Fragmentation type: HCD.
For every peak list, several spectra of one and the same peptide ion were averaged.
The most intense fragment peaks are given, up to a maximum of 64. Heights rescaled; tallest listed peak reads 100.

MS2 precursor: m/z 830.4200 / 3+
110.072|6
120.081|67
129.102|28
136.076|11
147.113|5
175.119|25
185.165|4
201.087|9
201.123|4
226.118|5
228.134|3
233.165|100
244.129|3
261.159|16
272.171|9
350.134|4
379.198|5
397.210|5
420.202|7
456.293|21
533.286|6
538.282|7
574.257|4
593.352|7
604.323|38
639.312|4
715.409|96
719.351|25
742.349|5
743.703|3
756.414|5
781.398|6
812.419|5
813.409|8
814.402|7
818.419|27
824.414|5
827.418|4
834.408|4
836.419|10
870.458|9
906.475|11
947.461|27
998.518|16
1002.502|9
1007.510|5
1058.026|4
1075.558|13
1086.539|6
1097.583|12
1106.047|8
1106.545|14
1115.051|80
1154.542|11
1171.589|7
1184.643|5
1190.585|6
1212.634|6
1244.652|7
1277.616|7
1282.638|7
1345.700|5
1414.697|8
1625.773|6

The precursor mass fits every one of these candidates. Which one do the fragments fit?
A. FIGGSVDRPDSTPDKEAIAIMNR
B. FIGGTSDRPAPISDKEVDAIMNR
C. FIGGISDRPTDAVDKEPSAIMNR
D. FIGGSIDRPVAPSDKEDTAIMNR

The peptide is FIGGTSDRPAPISDKEVDAIMNR (B). A count of matched b and y ions gives 9 for A, 24 for B, 9 for C and 9 for D.

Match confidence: 99%
Identified fragments:
m/z 233.165: a2
m/z 1115.051: y21(2+)
m/z 120.081: imm(F)
m/z 604.323: y5
m/z 947.461: y8
m/z 818.419: y7
m/z 719.351: y6
m/z 175.119: y1
m/z 261.159: b2
m/z 1106.545: y21-NH3(2+)
m/z 1075.558: y9
m/z 906.475: y16(2+)
m/z 836.419: b16(2+)
m/z 1002.502: b10
m/z 1106.047: y21-H2O(2+)
m/z 1414.697: b14
m/z 420.202: y3
m/z 1282.638: b13-NH3
m/z 1277.616: y11
m/z 1171.589: y22(2+)
m/z 538.282: y9(2+)
m/z 1212.634: b12
m/z 1086.539: y20(2+)
m/z 533.286: y4
m/z 781.398: y22(3+)
m/z 1190.585: y10
m/z 824.414: precursor-H2O(3+)
m/z 1184.643: a12
m/z 1007.510: y18(2+)
m/z 639.312: y11(2+)
m/z 1058.026: y19(2+)
m/z 201.123: internal-IS
m/z 827.418: b16-H2O(2+)
m/z 834.408: b8
m/z 228.134: internal-IGG
m/z 244.129: internal-DK
m/z 743.703: y21(3+)